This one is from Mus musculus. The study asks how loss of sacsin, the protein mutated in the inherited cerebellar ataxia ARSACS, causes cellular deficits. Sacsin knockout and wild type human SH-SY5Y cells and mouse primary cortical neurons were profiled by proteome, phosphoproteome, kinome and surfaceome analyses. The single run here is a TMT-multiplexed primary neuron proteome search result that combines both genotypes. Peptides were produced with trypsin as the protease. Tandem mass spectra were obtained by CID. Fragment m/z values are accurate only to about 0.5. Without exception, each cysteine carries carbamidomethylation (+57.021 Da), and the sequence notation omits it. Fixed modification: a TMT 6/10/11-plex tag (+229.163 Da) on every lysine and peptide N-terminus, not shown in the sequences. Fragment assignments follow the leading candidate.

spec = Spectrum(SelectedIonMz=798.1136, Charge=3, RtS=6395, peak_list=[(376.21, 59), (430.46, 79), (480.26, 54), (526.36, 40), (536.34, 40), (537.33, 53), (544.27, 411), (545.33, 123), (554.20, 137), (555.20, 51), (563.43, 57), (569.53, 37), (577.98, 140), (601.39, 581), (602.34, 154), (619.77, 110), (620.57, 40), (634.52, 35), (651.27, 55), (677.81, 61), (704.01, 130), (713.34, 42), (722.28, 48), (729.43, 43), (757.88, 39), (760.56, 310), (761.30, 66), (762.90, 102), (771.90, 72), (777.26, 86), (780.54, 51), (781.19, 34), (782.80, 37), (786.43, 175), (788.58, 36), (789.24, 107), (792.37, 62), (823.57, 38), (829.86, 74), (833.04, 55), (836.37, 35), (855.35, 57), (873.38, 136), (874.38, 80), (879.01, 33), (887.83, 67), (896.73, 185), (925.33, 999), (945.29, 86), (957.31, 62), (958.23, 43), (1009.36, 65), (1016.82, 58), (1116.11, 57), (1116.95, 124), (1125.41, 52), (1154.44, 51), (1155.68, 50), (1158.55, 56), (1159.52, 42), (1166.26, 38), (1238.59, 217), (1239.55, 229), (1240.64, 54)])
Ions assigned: 376.21 -> y1 | 544.27 -> y3 | 545.33 -> y3 iso1 | 577.98 -> y10++ | 601.39 -> y4 | 602.34 -> y4 iso1 | 619.77 -> b9++ | 634.52 -> y11++ | 704.01 -> b11++ | 713.34 -> b4 | 729.43 -> y5 | 760.56 -> b12++ | 789.24 -> b13++ | 873.38 -> y7 | 874.38 -> y7 iso1 | 896.73 -> b15++ or y16-NH3++ | 925.33 -> b16++ | 957.31 -> b6 | 958.23 -> b6 iso1 | 1125.41 -> b8 | 1238.59 -> b9
Proposed peptide: EQPEPFPALPALGSQGPAK
Certainty: high, 99%
Mass error: -0.6 ppm
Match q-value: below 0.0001
Taxon: Mus musculus
Measured neutral mass: 2391.319 Da